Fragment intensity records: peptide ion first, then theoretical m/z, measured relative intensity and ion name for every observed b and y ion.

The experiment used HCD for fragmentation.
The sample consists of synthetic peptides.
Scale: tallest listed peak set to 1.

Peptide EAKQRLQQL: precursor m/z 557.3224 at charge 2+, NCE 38
132.102	0.160 "y1"
201.087	0.060 "b2"
260.160	0.130 "y2"
307.174	0.030 "b5(2+)"
329.182	0.030 "b3"
388.219	0.030 "y3"
427.746	0.180 "b7(2+)"
457.283	0.170 "y7(2+)"
491.775	0.120 "b8(2+)"
492.801	0.080 "y8(2+)"
501.303	0.020 "y4"
613.342	0.190 "b5"
657.404	0.390 "y5"
726.426	0.160 "b6"
785.463	1.000 "y6"
854.484	0.320 "b7"
913.558	0.430 "y7"
982.543	0.070 "b8"
984.595	0.060 "y8"

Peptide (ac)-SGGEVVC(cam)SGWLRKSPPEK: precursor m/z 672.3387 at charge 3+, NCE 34
147.113	0.100 "y1"
187.071	0.260 "b2"
244.093	0.980 "b3"
373.135	0.460 "b4"
373.208	0.120 "y3"
470.261	0.510 "y4"
472.204	0.130 "b5"
557.293	0.070 "y5"
570.830	0.020 "y9(2+)"
599.341	0.080 "y10(2+)"
642.857	0.190 "y11(2+)"
685.388	0.030 "y6"
722.872	0.800 "y12(2+)"
772.406	1.000 "y13(2+)"
821.940	0.470 "y14(2+)"
841.489	0.040 "y7"
886.462	0.110 "y15(2+)"
914.972	0.060 "y16(2+)"
943.483	0.080 "y17(2+)"
954.573	0.040 "y8"
1197.674	0.040 "y10"
1284.706	0.060 "y11"
1444.737	0.050 "y12"

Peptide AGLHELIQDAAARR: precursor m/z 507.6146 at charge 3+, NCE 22
175.119	0.074 "y1"
272.669	0.741 "y5(2+)"
379.209	0.185 "b4"
450.754	0.148 "y8(2+)"
489.256	0.074 "b9(2+)"
507.296	0.963 "y9(2+)"
571.817	1.000 "y10(2+)"
621.336	0.037 "b6"
640.347	0.963 "y11(2+)"
673.862	0.185 "b13(2+)"
696.889	0.074 "y12(2+)"
977.505	0.259 "b9"

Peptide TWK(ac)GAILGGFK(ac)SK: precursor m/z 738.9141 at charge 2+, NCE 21
147.113	0.030 "y1"
234.145	0.090 "y2"
288.134	0.340 "b2"
404.250	0.070 "y3"
458.240	0.420 "b3"
515.261	0.080 "b4"
551.319	0.050 "y4"
586.298	0.200 "b5"
595.351	0.970 "y11(2+)"
608.340	0.160 "y5"
665.362	0.760 "y6"
688.390	0.110 "y12(2+)"
699.382	0.300 "b6"
778.446	0.640 "y7"
812.466	0.300 "b7"
869.488	0.070 "b8"
891.530	0.340 "y8"
926.509	0.020 "b9"
962.567	0.160 "y9"
1019.588	1.000 "y10"
1073.578	0.040 "b10"
1189.694	0.600 "y11"
1243.683	0.080 "b11"
1330.715	0.040 "b12"

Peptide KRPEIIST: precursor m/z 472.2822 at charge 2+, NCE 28
120.066	0.240 "y1"
207.098	0.610 "y2"
285.203	0.060 "b2"
312.695	0.140 "b5(2+)"
320.182	0.030 "y3"
369.237	0.240 "b6(2+)"
412.753	0.180 "b7(2+)"
511.299	0.110 "b4"
624.383	0.600 "b5"
659.361	0.030 "y6"
737.467	1.000 "b6"
824.499	0.180 "b7"

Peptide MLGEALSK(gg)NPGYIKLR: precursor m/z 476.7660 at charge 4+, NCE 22
245.132	0.130 "b2"
401.572	0.020 "y9(3+)"
416.298	0.020 "y3"
423.763	0.060 "y7(2+)"
430.582	0.090 "y10(3+)"
468.277	0.040 "y11(3+)"
480.785	0.070 "y8(2+)"
491.956	0.090 "y12(3+)"
502.233	0.040 "b5"
529.382	0.020 "y4"
534.970	0.050 "y13(3+)"
553.977	1.000 "y14(3+)"
591.672	0.680 "y15(3+)"
601.854	0.070 "y9(2+)"
615.317	0.020 "b6"
645.370	0.240 "y10(2+)"
692.445	0.010 "y5"
701.912	0.090 "y11(2+)"
737.430	0.110 "y12(2+)"
801.952	0.020 "y13(2+)"
830.462	0.030 "y14(2+)"
846.520	0.010 "y7"

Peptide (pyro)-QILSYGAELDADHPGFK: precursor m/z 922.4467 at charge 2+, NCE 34
147.113	0.110 "y1"
225.123	0.050 "b2"
294.181	0.070 "y2"
338.207	0.430 "b3"
351.203	0.110 "y3"
425.239	0.410 "b4"
448.255	1.000 "y4"
500.248	0.020 "y9(2+)"
564.770	0.010 "y10(2+)"
585.314	0.330 "y5"
588.303	0.040 "b5"
600.288	0.020 "y11(2+)"
628.799	0.050 "y12(2+)"
645.324	0.190 "b6"
700.341	0.070 "y6"
710.331	0.040 "y13(2+)"
716.361	0.030 "b7"
753.847	0.030 "y14(2+)"
771.378	0.210 "y7"
886.405	0.240 "y8"
999.489	0.230 "y9"
1128.532	0.190 "y10"
1199.569	0.120 "y11"
1256.591	0.400 "y12"
1419.654	0.080 "y13"
1506.686	0.040 "y14"

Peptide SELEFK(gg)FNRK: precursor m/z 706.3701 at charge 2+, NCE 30
147.113	0.180 "y1"
217.082	1.000 "b2"
303.214	0.120 "y2"
330.166	0.460 "b3"
417.257	0.210 "y3"
459.209	0.270 "b4"
477.269	0.130 "y6(2+)"
541.791	0.460 "y7(2+)"
564.325	0.470 "y4"
598.333	0.750 "y8(2+)"
806.463	0.500 "y5"
953.532	0.850 "y6"
1082.574	0.710 "y7"
1195.658	0.250 "y8"

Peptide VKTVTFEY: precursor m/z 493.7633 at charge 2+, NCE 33
182.081	1.000 "y1"
228.171	0.130 "b2"
311.124	0.050 "y2"
329.218	0.100 "b3"
403.226	0.020 "b7(2+)"
428.287	0.050 "b4"
458.192	0.020 "y3"
529.334	0.080 "b5"
559.240	0.010 "y4"
676.403	0.110 "b6"
805.445	0.080 "b7"
887.451	0.050 "y7"

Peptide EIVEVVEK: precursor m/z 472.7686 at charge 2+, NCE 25
147.113	0.140 "y1"
243.134	0.220 "b2"
276.155	0.210 "y2"
342.202	0.020 "b3"
351.705	0.670 "y6(2+)"
375.224	0.440 "y3"
408.247	0.030 "y7(2+)"
474.292	0.630 "y4"
603.335	1.000 "y5"
702.403	0.900 "y6"
815.487	0.020 "y7"

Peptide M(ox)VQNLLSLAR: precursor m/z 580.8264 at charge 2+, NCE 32
175.119	0.090 "y1"
246.156	0.080 "y2"
247.111	0.220 "b2"
359.240	0.080 "y3"
375.170	0.160 "b3"
446.272	0.400 "y4"
489.213	0.070 "b4"
559.356	0.490 "y5"
602.297	0.110 "b5"
672.440	0.230 "y6"
786.483	0.610 "y7"
914.542	1.000 "y8"
1013.610	0.130 "y9"

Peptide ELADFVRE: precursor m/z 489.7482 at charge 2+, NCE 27
148.060	0.030 "y1"
243.134	0.170 "b2"
275.653	0.030 "y4(2+)"
304.162	0.290 "y2"
314.171	0.010 "b3"
333.166	0.020 "y5(2+)"
368.685	0.040 "y6(2+)"
403.230	0.360 "y3"
425.227	0.020 "y7(2+)"
550.298	0.630 "y4"
665.325	0.710 "y5"
736.362	1.000 "y6"
849.446	0.030 "y7"

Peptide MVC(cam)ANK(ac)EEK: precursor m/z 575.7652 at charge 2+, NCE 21
147.113	0.040 "y1"
231.116	0.430 "b2"
276.155	0.030 "y2"
391.147	0.160 "b3"
405.198	0.030 "y3"
460.711	0.590 "y7(2+)"
462.184	0.030 "b4"
510.245	0.160 "y8(2+)"
575.304	0.280 "y4"
689.346	0.120 "y5"
746.332	0.020 "b6"
760.384	0.260 "y6"
875.375	0.020 "b7"
920.414	1.000 "y7"
1004.418	0.030 "b8"
1019.483	0.080 "y8"

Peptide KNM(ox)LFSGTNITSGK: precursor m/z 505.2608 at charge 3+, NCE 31
147.113	0.150 "y1"
204.134	0.220 "y2"
252.136	0.020 "b4(2+)"
253.153	0.040 "y5(2+)"
291.166	0.330 "y3"
310.174	0.030 "y6(2+)"
369.186	0.040 "b6(2+)"
390.181	0.210 "b3"
392.214	1.000 "y4"
503.265	0.360 "b4"
505.242	0.620 "b9(2+)"
505.298	0.390 "y5"
619.341	0.500 "y6"
650.333	0.240 "b5"
720.389	0.150 "y7"
737.365	0.100 "b6"
777.410	0.200 "y8"
794.387	0.200 "b7"
864.442	0.260 "y9"
895.434	0.080 "b8"
1009.477	0.110 "b9"